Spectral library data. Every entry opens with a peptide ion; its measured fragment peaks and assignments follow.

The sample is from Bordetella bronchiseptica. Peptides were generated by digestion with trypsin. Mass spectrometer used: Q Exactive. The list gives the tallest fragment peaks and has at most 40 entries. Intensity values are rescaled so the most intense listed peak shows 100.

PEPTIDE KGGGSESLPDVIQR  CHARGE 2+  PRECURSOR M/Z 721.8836
101.0716:9 <imm Q>,
101.1079:10 <a1>,
110.0719:47,
120.0810:24,
129.1025:100,
130.0867:25,
136.0761:25,
147.1131:41,
155.0818:8,
158.0929:10 <y1-NH3>,
169.0972:9 <b2-NH3>,
175.1192:60 <y1>,
176.0817:12,
181.1088:11,
186.1237:10 <b2>,
209.1039:17,
212.1030:11,
213.0871:10,
221.1040:38,
229.1179:8,
249.0987:79,
258.1447:23,
276.1556:13,
306.1200:62,
353.1548:8,
416.2593:13 <y3>,
425.1962:30,
453.1889:20,
515.3320:35 <y4>,
516.2438:8 <b6>,
716.3565:15 <b8>,
727.4129:55 <y6>,
840.4839:8 <y7>,
842.4321:12,
855.5429:30,
927.5342:24 <y8>,
989.4999:9,
1056.5640:10 <y9>,
1257.6251:13 <y12>,
1314.6555:25 <y13>
Reliability: 99%

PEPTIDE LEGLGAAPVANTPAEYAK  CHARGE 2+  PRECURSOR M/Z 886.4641
110.0717:17,
120.0810:12,
129.1026:31 <y1-H2O>,
136.0760:16 <imm Y>,
143.1180:19 <internal-GL-CO>,
147.1130:20 <y1>,
169.1336:22 <internal-PV-CO>,
171.1129:17 <internal-GL>,
187.0716:12 <internal-EG>,
197.1287:26 <internal-PV>,
215.1391:24 <a2>,
228.1353:14 <internal-GLG>,
242.1494:12 <internal-LGA>,
243.1338:47 <b2>,
268.1660:23 <internal-APV>,
271.1764:11,
298.1407:12 <internal-PAE>,
299.1715:16 <internal-GLGA>,
300.1550:70 <b3>,
313.1872:12 <internal-LGAA>,
339.1664:19,
342.2129:14,
381.2122:13 <y3>,
382.2097:13 <internal-PVAN>,
385.2452:13,
410.2036:26,
428.2161:12,
444.2798:12,
481.2431:13,
483.2487:12,
496.2760:18,
499.2508:14,
594.3203:12 <b7-H2O>,
678.3461:71 <y6>,
779.3947:15 <y7>,
893.4329:14 <y8>,
964.4767:29 <y9>,
1160.5951:100 <y11>,
1231.6346:24 <y12>,
1359.7026:17 <y14>
Reliability: 99%

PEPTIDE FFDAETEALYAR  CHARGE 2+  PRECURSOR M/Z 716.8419
101.0713:4,
103.0547:5,
110.0717:9,
120.0811:100 <imm F>,
127.0872:6,
129.1026:5,
136.0759:8 <imm Y>,
141.1022:4,
143.1185:4,
155.0815:11,
169.0977:4,
169.1340:9,
175.1189:15 <y1>,
185.1651:12,
197.1286:3,
205.0655:4,
213.1598:8,
226.1543:3,
263.1023:5 <internal-FD>,
267.1494:27 <a2>,
295.1445:7 <b2>,
318.1479:5,
397.2079:3,
409.2195:4 <y3>,
410.1705:11 <b3>,
454.2286:4,
478.2912:4,
593.3417:7 <y5>,
722.3824:6 <y6>,
737.3192:5,
823.4326:15 <y7>,
865.3764:4,
952.4717:7 <y8>,
955.5723:15,
997.5061:5,
1023.5057:10 <y9>,
1035.4894:8,
1138.5386:22 <y10>,
1208.7290:4,
1209.7129:3
Reliability: 99%

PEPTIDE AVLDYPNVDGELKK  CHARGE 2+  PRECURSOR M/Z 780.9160
110.0716:23,
119.0815:11,
120.0810:17,
129.1023:39 <y1-H2O>,
130.0863:14 <y1-NH3>,
136.0757:55 <imm Y>,
143.1177:100 <a2>,
147.1127:16 <y1>,
171.1126:87 <b2>,
175.1186:22,
187.1432:8,
201.1230:19 <internal-LD-CO>,
212.1030:17 <internal-PN>,
216.0982:16,
229.1172:19 <internal-LD>,
230.1127:28,
251.1026:10,
275.2074:8 <y2>,
284.1964:8 <b3>,
289.1543:9,
311.1696:12 <internal-PNV>,
328.1866:8 <internal-VLD>,
329.1818:10,
350.1341:10,
388.2923:8 <y3>,
392.1799:9 <internal-LDY>,
399.2237:22 <b4>,
426.1961:10 <internal-PNVD>,
500.2736:8 <y9^2+>,
574.3553:26 <y5>,
612.2617:8 <internal-PNVDGE>,
689.3787:12 <y6>,
725.3419:8,
873.4177:9,
987.4633:11,
999.5468:64 <y9>,
1162.6049:18 <y10>,
1277.6525:18,
1278.6396:9,
1390.7323:14 <y12>
Reliability: 99%

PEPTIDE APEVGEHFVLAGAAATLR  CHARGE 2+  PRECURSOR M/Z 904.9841
104.3604:22,
104.3668:26,
110.0714:80 <imm H>,
120.0807:52 <imm F>,
129.1022:51,
136.0754:52,
141.1019:25 <a2>,
147.1130:24,
169.0967:48 <b2>,
175.1188:100 <y1>,
197.1279:22,
201.1222:22,
227.1018:23 <internal-PE>,
228.1335:22,
230.0776:20,
280.1302:22 <b3-H2O>,
298.1391:51 <b3>,
315.1656:21 <internal-AAAT>,
327.1660:20,
369.2127:20,
412.1808:18,
417.4702:18,
628.3044:25,
659.3918:22 <y7>,
692.3114:31,
699.3394:41,
730.4221:30 <y8>,
763.3349:36,
812.4282:53 <y16-NH3^2+>,
843.5110:61 <y9>,
876.4156:35,
911.4857:28,
942.5645:50 <y10>,
975.4988:30,
1010.5594:25,
1089.6326:46 <y11>,
1125.5621:22,
1226.6837:39 <y12>,
1412.7545:33 <y14>,
1640.8643:19 <y16>
Reliability: 99%

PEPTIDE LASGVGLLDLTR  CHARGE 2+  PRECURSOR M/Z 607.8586
104.3958:23,
104.4023:51,
118.5857:13,
120.0811:61,
122.6158:14,
126.0558:15,
129.1023:35,
157.1335:67 <a2>,
158.0922:23 <y1-NH3>,
159.0913:25,
175.1185:38 <y1>,
185.1290:37 <b2>,
212.1036:17,
262.7526:16,
275.0981:14,
294.1819:24,
389.2487:27 <y3>,
417.5887:28,
417.6398:21,
504.2739:23 <y4>,
617.3620:37 <y5>,
725.4151:20,
787.4705:100 <y7>,
1030.5847:41 <y10>
Reliability: 99%